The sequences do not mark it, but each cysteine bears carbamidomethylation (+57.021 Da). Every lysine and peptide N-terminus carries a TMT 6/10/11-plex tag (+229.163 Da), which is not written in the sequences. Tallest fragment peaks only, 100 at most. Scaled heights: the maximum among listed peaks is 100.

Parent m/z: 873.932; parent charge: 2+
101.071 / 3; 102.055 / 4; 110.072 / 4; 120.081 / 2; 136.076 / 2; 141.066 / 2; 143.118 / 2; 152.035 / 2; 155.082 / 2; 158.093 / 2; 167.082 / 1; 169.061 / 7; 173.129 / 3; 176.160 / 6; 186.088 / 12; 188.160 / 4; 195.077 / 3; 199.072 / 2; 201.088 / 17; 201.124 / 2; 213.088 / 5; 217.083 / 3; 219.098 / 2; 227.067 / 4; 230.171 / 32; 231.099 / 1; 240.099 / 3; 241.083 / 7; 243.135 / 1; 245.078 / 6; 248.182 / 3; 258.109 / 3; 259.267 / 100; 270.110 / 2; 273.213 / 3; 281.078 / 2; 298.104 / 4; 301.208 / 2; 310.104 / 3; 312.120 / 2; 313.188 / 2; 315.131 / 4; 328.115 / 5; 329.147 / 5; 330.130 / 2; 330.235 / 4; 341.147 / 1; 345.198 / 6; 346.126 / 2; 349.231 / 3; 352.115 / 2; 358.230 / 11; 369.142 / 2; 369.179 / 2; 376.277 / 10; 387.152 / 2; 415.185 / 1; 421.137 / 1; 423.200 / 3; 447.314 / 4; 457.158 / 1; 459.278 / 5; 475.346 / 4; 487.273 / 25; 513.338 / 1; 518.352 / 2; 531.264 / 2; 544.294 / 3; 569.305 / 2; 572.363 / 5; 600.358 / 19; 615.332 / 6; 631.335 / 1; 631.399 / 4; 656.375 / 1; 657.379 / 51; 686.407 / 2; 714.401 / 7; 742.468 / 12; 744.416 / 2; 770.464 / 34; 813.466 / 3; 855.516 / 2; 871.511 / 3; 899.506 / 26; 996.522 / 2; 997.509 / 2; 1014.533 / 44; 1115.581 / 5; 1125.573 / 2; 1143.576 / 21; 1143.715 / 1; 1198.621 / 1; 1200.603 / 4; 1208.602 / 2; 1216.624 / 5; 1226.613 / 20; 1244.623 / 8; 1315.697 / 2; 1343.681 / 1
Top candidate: QELGIEDETVGQEA [0.99]
Elemental formula: C70[13C]4H120N17[15N]O30
Backbone bonds with an ion: 10 of 13
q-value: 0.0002
Source protein: Vegetative protein 296 (sufC, P80866)
Position in protein: 248-261
Protein's organism: Bacillus subtilis
Order taken from the database: V10-Q12, E13-A14
Identified fragments: 101.071: imm(Q), 102.055: imm(E), 158.093: internal-GQ-CO, 173.129: internal-TV-CO, 186.088: internal-GQ, 201.088: y2-H2O, 201.124: internal-TV, 213.088: internal-ET-H2O, 217.083: internal-ED-CO, 219.098: y2, 227.067: internal-ED-H2O, 230.171: intact tag, 231.099: internal-ET, 240.099: internal-QE-H2O, 243.135: internal-EL, 245.078: internal-ED, 258.109: internal-QE, 315.131: internal-GQE, 328.115: internal-DET-H2O, 329.147: y3-H2O, 330.130: y3-NH3, 330.235: a1, 346.126: internal-DET, 358.230: b1, 387.152: y4-NH3, 415.185: internal-GIED, 459.278: a2, 487.273: b2, 572.363: a3, 600.358: b3, 657.379: b4, 742.468: a5, 770.464: b5, 871.511: a6, 899.506: b6, 996.522: b7-H2O, 997.509: b7-NH3, 1014.533: b7, 1115.581: a8, 1125.573: b8-H2O, 1143.576: b8, 1216.624: a9, 1226.613: b9-H2O, 1244.623: b9

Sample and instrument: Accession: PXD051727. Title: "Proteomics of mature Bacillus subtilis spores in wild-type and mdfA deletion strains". Species sampled: Bacillus subtilis PY79. Recorded for this sample: strain: PY79; material: mature spores; extract: high pH reversed-phase peptide fraction; fraction: 1. Digestion: trypsin. Instrument = Orbitrap Fusion.